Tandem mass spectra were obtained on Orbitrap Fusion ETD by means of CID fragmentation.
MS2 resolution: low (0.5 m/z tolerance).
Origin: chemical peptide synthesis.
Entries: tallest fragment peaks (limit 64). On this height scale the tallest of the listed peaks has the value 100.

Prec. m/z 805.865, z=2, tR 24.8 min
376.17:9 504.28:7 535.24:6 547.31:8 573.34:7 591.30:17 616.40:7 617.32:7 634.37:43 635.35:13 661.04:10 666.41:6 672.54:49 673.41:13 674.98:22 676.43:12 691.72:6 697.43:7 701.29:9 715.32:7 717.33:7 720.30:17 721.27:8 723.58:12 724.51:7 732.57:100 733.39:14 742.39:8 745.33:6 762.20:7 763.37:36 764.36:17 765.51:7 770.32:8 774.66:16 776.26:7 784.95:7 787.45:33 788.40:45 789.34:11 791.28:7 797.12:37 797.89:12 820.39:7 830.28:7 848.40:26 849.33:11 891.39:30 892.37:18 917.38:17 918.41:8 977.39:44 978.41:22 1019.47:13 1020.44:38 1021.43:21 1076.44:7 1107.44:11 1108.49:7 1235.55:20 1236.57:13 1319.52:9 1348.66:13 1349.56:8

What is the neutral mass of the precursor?
That works out to 1609.715 Da: (m/z − 1.00728) × 2.

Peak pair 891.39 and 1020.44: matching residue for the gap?
Difference 129.05, in line with glutamate (E) (residue mass 129.04).

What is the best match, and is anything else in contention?
YKQDVEGAESQLDE
P(correct): 0.99
Could also be: -

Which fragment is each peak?
mz,ion
732.57,b13^2
977.39,y9
634.37,b5
1020.44,b9
797.12,prec-H2O^2
763.37,b6
891.39,b8
848.40,y8
674.98,b12^2
978.41,y9 M+1
1021.43,b9 M+1
1235.55,b11
892.37,b8 M+1
720.30,y6
591.30,y5
764.36,b6 M+1
1236.57,b11 M+1
1348.66,b12
635.35,b5 M+1
1107.44,b10
849.33,y8 M+1
376.17,y3
1319.52,y12
1349.56,b12 M+1
721.27,y6 M+1
830.28,y8-H2O
617.32,b5-NH3
715.32,y13-H2O^2
504.28,y4
1076.44,y10
573.34,y5-H2O
820.39,b7
791.28,y7
616.40,b5-H2O
1108.49,b10 M+1
745.33,b6-H2O
535.24,b4

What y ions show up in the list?
y3, y4, y5, y6, y7, y8, y9, y10 and y12.